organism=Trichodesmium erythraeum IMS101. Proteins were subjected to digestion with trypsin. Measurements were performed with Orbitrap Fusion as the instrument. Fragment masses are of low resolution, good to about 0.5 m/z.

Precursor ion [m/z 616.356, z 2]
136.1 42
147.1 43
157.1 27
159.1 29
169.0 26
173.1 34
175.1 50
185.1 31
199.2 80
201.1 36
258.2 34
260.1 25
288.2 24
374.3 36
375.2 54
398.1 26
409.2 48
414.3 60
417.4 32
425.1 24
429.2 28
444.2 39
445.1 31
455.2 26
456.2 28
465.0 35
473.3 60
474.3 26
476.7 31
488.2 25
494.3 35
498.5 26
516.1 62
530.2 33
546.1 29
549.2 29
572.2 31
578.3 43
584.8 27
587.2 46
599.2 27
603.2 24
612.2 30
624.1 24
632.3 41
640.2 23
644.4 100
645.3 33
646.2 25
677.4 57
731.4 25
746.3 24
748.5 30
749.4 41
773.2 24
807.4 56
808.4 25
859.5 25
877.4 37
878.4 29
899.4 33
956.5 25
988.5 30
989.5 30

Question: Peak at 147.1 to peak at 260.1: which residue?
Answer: gap=113.0; residue=leucine or isoleucine (L/I); residue mass=113.1

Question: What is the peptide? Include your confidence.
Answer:
#1 LLQEAGFVNIK - 99%

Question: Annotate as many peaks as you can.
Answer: 147.1 is y1 +K | 260.1 is y2 +I | 374.3 is y3 +N | 473.3 is y4 +V | 677.4 is y6 +GF | 748.5 is y7 +A | 877.4 is y8 +E | 612.2 is b6 | 455.2 is y4-H2O | 859.5 is y8-H2O | 988.5 is y9-NH3 | 199.2 is a2 | 456.2 is a4 or y4-NH3 | 731.4 is y7-NH3 or a7 | 474.3 is y4+i

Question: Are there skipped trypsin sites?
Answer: No site was missed.

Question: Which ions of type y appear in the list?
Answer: y1, y2, y3, y4, y6, y7 and y8.

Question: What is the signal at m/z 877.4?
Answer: The peak at m/z 877.4 is y8: the last 8 residues (EAGFVNIK), charge 1+.

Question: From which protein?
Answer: Methyltransferase type 11 (Tery_4441, Q10WE6), residues 267 to 277.